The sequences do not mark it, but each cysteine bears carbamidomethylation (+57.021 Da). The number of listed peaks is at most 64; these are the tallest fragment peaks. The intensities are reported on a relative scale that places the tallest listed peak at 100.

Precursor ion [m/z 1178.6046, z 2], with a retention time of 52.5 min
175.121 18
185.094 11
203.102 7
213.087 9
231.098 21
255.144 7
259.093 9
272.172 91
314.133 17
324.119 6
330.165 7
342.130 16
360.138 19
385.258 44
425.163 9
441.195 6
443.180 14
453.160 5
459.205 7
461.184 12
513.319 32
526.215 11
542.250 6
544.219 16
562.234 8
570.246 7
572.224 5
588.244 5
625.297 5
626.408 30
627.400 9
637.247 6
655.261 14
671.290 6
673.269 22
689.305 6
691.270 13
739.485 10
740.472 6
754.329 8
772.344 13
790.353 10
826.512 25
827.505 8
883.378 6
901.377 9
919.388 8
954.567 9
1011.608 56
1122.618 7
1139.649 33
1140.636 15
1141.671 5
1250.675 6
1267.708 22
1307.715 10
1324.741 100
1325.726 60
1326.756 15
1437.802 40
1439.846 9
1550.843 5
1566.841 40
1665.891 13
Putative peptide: TTEETEVELGQQGQSLLQLPR, 0.99
Molecular formula: C99H166N28O38
Calculated mass: 2355.1918 Da
Matched intensity: 76%
Backbone bonds with an ion: 18 of 20
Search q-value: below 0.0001
Species: Homo sapiens
Neutral mass: 2355.195 Da
Residues whose order the peaks leave open: none
Annotation:
175.121 18 y1
185.094 11 b2-18
203.102 7 b2
213.087 9 internal TE-18
231.098 21 internal TE
255.144 7 y2-17
259.093 9 internal EE
272.172 91 y2
314.133 17 b3-18
324.119 6 unknown
330.165 7 internal TEV
342.130 16 internal TEE-18
360.138 19 internal TEE
385.258 44 y3
425.163 9 unknown
441.195 6 unknown
443.180 14 b4-18
453.160 5 unknown
459.205 7 internal ETEV
461.184 12 b4
513.319 32 y4
526.215 11 unknown
542.250 6 unknown
544.219 16 b5-18
562.234 8 b5
570.246 7 unknown
572.224 5 unknown
588.244 5 unknown
625.297 5 unknown
626.408 30 y5
627.400 9 unknown
637.247 6 unknown
655.261 14 unknown
671.290 6 unknown
673.269 22 b6-18
689.305 6 unknown
691.270 13 b6
739.485 10 y6
740.472 6 unknown
754.329 8 unknown
772.344 13 b7-18
790.353 10 b7
826.512 25 y7
827.505 8 unknown
883.378 6 unknown
901.377 9 b8-18
919.388 8 b8
954.567 9 y8
1011.608 56 y9
1122.618 7 y10-17
1139.649 33 y10
1140.636 15 unknown
1141.671 5 unknown
1250.675 6 y11-17
1267.708 22 y11
1307.715 10 y12-17
1324.741 100 y12
1325.726 60 unknown
1326.756 15 unknown
1437.802 40 y13
1439.846 9 unknown
1550.843 5 unknown
1566.841 40 y14
1665.891 13 unknown

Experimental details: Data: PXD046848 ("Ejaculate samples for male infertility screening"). Taxonomy: Homo sapiens. The study compares the proteome of whole ejaculate with the proteomes of seminal plasma and spermatozoa separated from the same ejaculate. The aim is to judge whether ejaculate can serve as a simple specimen for protein markers of male fertility. Semen came from three healthy normozoospermic fertile donors; each fraction was measured by label-free shotgun proteomics with technical replicate injections. The sample: material: spermatozoa; clinical group: healthy normozoospermic fertile. The enzyme used for digestion was trypsin. Instrument for these spectra: Q Exactive HF.